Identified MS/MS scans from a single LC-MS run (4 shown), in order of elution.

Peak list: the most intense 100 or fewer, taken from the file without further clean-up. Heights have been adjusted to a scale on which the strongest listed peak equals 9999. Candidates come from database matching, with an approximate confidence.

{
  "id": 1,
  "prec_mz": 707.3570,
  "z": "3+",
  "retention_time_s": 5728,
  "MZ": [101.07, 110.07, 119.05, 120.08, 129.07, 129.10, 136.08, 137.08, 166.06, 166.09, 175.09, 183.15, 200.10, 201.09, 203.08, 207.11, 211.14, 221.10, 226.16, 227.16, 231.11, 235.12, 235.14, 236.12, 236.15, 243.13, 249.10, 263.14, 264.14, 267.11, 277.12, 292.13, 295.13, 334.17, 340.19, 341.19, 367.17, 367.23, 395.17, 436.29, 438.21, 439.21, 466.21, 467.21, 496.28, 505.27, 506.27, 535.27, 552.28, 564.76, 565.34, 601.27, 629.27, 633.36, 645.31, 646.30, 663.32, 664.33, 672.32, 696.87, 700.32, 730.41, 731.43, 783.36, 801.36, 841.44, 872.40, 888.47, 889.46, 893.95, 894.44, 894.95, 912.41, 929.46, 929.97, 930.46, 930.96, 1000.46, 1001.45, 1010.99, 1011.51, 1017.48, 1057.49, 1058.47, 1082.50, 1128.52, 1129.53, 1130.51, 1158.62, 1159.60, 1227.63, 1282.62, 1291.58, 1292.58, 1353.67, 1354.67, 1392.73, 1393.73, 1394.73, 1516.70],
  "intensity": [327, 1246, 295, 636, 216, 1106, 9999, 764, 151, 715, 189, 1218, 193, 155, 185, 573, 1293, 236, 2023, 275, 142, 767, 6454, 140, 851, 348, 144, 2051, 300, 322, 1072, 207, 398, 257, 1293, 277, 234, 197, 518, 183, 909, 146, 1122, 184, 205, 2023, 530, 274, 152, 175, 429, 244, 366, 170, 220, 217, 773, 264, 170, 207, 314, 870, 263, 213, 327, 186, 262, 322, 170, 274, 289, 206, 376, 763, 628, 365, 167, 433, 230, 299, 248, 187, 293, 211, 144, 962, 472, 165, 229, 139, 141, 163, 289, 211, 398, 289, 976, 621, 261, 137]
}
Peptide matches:
- VYAGAEHPHTAQQPKPLEF | 99%
PTMs: none
Precursor mass error: +0.2 ppm
Intensity explained: 78%
Observed mass: 2119.049 Da
Identified fragments: Y immonium (136.08), a2 (235.14), b2 (263.14), internal-PK (226.16), y4 (505.27), internal-PL (211.14), internal-PLE (340.19), H immonium (110.07), internal-PL-CO (183.15), y2-H2O (277.12), y12 (1392.73), internal-HTAQ (438.21), y6 (730.41), a2 M+1 (236.15), internal-PHTAQQ (663.32), internal-HP (235.12), Y immonium M+1 (137.08), y17++ (929.46), y1 (166.09), F immonium (120.08), y17++ M+1 (929.97), y12 M+1 (1393.73), y4 M+1 (506.27), internal-GAEH (395.17), internal-PKPLE (565.34), y2 (295.13), y17++ M+2 (930.46), internal-LE (243.13), Q immonium (101.07), internal-EH (267.11), b2 M+1 (264.14), y18++ (1010.99), y16++ M+1 (894.44), internal-PLE M+1 (341.19), internal-PK M+1 (227.16), y16++ (893.95), internal-PHTAQ (535.27), internal-PHTAQQ M+1 (664.33), y12 M+2 (1394.73), b3 (334.17), y18++ M+1 (1011.51), y10 (1158.62), internal-AG (129.07), internal-YAG (292.13), y12++ (696.87), y16++ M+2 (894.95), internal-AQ (200.10), y7-NH3 (841.44), internal-PKPL (436.29), y5 (633.36), y17++ M+3 (930.96), internal-AE (201.09), internal-HTAQ M+1 (439.21), internal-EH-H2O (249.10), internal-HP M+1 (236.12)

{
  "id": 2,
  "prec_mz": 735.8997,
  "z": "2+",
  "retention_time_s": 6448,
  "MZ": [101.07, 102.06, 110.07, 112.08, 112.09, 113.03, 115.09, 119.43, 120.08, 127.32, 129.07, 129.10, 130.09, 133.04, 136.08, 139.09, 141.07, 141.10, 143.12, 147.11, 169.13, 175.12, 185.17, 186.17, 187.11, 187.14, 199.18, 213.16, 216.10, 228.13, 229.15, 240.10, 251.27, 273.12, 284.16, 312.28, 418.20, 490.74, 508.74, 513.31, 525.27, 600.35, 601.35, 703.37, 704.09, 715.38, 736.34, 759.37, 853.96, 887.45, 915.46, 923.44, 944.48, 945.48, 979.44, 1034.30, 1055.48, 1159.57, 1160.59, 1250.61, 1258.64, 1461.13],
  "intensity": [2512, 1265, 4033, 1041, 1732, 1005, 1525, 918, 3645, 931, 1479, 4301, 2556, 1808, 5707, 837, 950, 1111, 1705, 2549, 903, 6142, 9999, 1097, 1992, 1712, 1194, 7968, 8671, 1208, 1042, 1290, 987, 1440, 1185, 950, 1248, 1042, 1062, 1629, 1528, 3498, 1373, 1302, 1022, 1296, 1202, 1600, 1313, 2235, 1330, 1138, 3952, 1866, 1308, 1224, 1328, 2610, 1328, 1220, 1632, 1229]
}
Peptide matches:
- LVVSQGATDSPQLR | 99%
PTMs: none
Precursor mass error: +0.7 ppm
Intensity explained: 39%
Observed mass: 1469.785 Da
Identified fragments: a2 (185.17), b2 (213.16), y1 (175.12), y9 (944.48), y5 (600.35), y11 (1159.57), Q immonium (101.07), y8 (887.45), y9 M+1 (945.48), R-NH3 immonium (112.09), y12 (1258.64), y4 (513.31), internal-SQG (273.12), y5 M+1 (601.35), y6 (715.38), a2 M+1 (186.17)

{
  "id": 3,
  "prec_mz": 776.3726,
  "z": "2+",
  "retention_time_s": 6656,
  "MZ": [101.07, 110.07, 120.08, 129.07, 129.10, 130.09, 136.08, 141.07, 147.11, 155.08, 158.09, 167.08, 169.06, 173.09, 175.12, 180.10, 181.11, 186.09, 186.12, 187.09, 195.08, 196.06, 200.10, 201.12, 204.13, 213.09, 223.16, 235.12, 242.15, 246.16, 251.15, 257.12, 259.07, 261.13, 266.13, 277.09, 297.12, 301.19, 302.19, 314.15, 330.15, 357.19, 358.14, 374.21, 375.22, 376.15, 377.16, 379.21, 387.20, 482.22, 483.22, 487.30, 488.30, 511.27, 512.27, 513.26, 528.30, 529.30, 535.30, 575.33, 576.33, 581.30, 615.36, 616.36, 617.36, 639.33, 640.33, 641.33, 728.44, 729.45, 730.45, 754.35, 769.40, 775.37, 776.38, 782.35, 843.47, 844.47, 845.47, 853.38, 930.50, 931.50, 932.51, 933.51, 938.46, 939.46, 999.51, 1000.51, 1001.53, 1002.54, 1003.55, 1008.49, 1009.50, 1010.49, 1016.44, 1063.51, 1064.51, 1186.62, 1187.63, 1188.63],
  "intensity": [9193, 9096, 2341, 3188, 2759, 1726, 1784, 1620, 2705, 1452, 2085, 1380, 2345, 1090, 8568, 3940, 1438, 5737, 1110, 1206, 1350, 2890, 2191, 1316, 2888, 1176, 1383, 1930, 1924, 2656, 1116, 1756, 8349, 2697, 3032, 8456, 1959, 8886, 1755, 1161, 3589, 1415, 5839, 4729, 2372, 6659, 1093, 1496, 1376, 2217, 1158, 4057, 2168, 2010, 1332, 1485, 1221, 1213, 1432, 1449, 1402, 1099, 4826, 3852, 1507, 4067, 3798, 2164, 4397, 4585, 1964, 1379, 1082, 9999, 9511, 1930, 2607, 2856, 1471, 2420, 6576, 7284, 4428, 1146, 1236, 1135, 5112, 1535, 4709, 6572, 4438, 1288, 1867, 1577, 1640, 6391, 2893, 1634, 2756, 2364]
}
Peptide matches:
- EM[Oxidation]VLPGDNVSM[Oxidation]TVK | 90%
PTMs: oxidation on M2 and oxidation on M11
Precursor mass error: -0.9 ppm
Intensity explained: 21%
Observed mass: 1550.731 Da
Identified fragments: precursor++ (776.38), b2 (277.09), b2-H2O (259.07), b3 (376.15), y10 (1063.51), b3-H2O (358.14), y10-CH4SO (999.51), y10 M+1 (1064.51), y1-H2O (129.10), y1 (147.11), y1-NH3 (130.09), y10-CH4SO M+1 (1000.51), b2-CH4SO (213.09), y5 (581.30), b3 M+1 (377.16)

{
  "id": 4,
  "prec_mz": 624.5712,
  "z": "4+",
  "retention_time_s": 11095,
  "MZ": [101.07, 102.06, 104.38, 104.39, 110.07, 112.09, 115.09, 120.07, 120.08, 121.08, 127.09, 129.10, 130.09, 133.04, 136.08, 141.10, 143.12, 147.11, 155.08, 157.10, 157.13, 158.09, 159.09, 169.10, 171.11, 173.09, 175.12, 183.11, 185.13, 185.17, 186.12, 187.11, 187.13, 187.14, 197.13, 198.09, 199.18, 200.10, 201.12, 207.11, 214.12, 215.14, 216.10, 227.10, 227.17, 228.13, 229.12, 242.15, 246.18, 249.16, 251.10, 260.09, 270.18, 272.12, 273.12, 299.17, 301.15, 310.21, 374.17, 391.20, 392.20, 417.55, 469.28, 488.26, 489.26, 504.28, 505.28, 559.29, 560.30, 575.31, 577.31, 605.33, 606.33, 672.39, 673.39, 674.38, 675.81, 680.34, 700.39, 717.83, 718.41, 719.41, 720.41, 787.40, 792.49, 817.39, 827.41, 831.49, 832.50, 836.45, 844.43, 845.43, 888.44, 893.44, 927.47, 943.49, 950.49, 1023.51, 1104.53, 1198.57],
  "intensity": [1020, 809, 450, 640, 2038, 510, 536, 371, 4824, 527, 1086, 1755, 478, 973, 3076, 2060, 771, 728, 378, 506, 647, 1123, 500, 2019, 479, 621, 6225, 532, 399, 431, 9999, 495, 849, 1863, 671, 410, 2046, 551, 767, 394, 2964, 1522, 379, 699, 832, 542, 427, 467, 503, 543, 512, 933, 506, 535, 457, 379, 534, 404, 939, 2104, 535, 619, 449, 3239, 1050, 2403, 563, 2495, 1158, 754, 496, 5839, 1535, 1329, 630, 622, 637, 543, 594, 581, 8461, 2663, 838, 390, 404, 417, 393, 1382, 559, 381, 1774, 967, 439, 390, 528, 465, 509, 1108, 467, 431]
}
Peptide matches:
- NVSDGIAHVHASFNNTIITITDR | 90%
PTMs: none
Precursor mass error: -0.3 ppm
Intensity explained: 60%
Observed mass: 2494.256 Da
Identified fragments: a2 (186.12), y6 (718.41), y1 (175.12), y5 (605.33), F immonium (120.08), b2 (214.12), y6 M+1 (719.41), y4 (504.28), y3 (391.20), internal-II-CO (199.18), H immonium (110.07), internal-VS-H2O (169.10), internal-TI-CO (187.14), y5 M+1 (606.33), internal-TI (215.14), y7 (831.49), y1-NH3 (158.09), y3-NH3 (374.17), internal-SDG (260.09), a2 M+1 (187.13), y6 M+2 (720.41), internal-II (227.17), internal-GI-CO (143.12), internal-TI-H2O (197.13), internal-IA-CO (157.13), y6-H2O (700.39), y4 M+1 (505.28), y3 M+1 (392.20), b3 (301.15), F immonium M+1 (121.08), R-NH3 immonium (112.09), internal-VS (187.11), internal-GI (171.11), internal-GIA (242.15), y2-NH3 (273.12), internal-NT-H2O (198.09), internal-IA (185.13), b9 (893.44), internal-NT (216.10)
Probably co-isolated: VGIAQINAC[Carbamidomethyl]VGDLAGNAAR (3+, m/z 623.99): b2 (157.10), b3 (270.18), b5 (469.28), y5 (488.26), y6 (559.29), y8 (787.40), y9 (844.43), b9 (927.47), y10 (943.49)

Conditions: Derived from Bordetella bronchiseptica. Recorded for this sample: material: cells; medium: Stainer-Scholte medium. Digestion enzyme: trypsin. The peptides were measured on Q Exactive.